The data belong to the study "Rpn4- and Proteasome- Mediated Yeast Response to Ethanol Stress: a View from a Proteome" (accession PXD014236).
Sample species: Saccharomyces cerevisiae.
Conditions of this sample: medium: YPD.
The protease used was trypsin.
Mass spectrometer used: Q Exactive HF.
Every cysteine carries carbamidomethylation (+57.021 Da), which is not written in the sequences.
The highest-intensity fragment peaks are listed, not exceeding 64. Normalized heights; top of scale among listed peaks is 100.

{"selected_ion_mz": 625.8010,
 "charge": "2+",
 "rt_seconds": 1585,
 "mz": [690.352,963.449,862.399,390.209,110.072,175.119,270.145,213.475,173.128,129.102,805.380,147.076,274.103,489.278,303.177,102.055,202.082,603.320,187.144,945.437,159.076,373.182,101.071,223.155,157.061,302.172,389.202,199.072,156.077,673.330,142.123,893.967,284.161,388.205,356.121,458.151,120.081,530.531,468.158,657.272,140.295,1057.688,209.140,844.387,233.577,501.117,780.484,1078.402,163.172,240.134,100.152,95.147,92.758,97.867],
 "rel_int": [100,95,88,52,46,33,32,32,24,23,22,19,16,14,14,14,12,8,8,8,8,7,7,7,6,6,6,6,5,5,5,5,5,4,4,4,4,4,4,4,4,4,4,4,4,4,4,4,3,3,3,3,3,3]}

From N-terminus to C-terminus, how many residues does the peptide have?
Number of residues: 12.

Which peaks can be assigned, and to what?
  690.352 y6
  963.449 y9
  862.399 y8
  390.209 y3
  175.119 y1
  270.145 b3-H2O
  805.380 y7
  147.076 a2
  274.103 int. TGD
  489.278 y4
  303.177 y2
  202.082 int. SN
  603.320 y5
  945.437 y9-H2O
  159.076 int. TG
  373.182 y3-NH3
  101.071 Imm-Q
  157.061 b2-H2O
  302.172 int. SIT
  389.202 b4
  673.330 y6-NH3
  284.161 int. SIT-H2O
  844.387 y8-H2O

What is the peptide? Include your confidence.
#1 SSITGDSNVSQR (prob. 0.99)

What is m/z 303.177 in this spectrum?
For m/z 303.177, the assignment is y2: the last 2 residues (QR), charge 1+.